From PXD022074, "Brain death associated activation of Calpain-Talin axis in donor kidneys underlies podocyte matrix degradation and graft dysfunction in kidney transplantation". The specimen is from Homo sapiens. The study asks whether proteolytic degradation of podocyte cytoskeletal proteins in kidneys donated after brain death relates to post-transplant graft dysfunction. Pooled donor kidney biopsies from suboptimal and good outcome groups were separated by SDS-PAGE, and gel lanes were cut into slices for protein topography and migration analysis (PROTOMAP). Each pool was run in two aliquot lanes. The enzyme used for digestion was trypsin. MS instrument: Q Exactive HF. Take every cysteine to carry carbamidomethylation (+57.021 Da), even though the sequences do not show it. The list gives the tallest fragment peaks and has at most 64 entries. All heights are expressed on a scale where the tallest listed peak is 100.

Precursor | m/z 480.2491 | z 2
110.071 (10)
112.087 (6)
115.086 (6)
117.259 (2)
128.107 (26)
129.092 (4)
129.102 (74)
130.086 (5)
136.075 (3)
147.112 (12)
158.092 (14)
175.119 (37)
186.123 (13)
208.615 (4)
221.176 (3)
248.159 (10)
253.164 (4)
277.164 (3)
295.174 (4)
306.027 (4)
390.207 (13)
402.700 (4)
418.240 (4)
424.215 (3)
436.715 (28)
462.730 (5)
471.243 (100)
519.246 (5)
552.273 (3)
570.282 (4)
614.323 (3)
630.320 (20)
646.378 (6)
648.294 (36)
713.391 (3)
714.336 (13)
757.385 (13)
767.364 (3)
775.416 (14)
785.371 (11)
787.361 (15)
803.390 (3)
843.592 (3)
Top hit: [+42.0106]-IREESGAR
Chance of being right: 85%
Modified residues: acetylation on the N-terminus
Molecular formula: C38H66N14O15
Monoisotopic mass: 958.4832 Da
Share of listed intensity explained: 54%
Bond coverage: 6 of 7
Source protein: Poly(rC)-binding protein 1 (PCBP1, Q15365)
Position in protein: 39-46
Organism: Homo sapiens
Neutral mass: 958.484 Da
Stretches of unproven order: S5-G6
Peak labels:
immonium R-NH3: 112.087
a1: 128.107
y1-NH3: 158.092
y1: 175.119
b2-NH3: 295.174
y4: 390.207
y7^2+: 402.700
b3-NH3: 424.215
precursor-H2O^2+: 471.243
y5: 519.246
b4-H2O: 552.273
b4: 570.282
y6: 648.294
b6: 714.336
b7-H2O: 767.364
b7: 785.371
y7-NH3: 787.361